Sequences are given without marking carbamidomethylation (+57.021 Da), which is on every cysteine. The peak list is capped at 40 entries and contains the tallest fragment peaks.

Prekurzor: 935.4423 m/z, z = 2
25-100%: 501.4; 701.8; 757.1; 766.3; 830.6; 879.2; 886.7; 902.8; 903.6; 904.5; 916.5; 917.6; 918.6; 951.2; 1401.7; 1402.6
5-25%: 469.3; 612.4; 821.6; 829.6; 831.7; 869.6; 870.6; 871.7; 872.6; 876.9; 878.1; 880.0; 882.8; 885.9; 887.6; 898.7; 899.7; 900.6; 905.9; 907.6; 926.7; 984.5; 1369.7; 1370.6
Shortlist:
1. LPEEPSSEDEQQPEKK (high, 99%)
Calculated mass: 1868.8640 Da | Explained intensity: 42% | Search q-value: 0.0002 | Taxon: Mus musculus | Residues the ladder does not order: P5-D9, E10-Q12, P13-K16
Annotated peaks: 469.3 b4, 501.4 y4, 612.4 y5-NH3, 701.8 y12²⁺, 766.3 y13²⁺, 821.6 y14-H2O²⁺, 830.6 y14²⁺, 869.6 b8 or y7-NH3, 879.2 y15²⁺, 886.7 y7, 887.6 y7 M+1, 926.7 prec-H2O²⁺, 984.5 b9, 1369.7 b12, 1370.6 b12 M+1, 1401.7 y12, 1402.6 y12 M+1

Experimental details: The sample under study is from Mus musculus. Digestion protease: trypsin. Instrument and fragmentation method: LTQ Orbitrap, CID. Expect fragment mass errors of up to 0.5 m/z.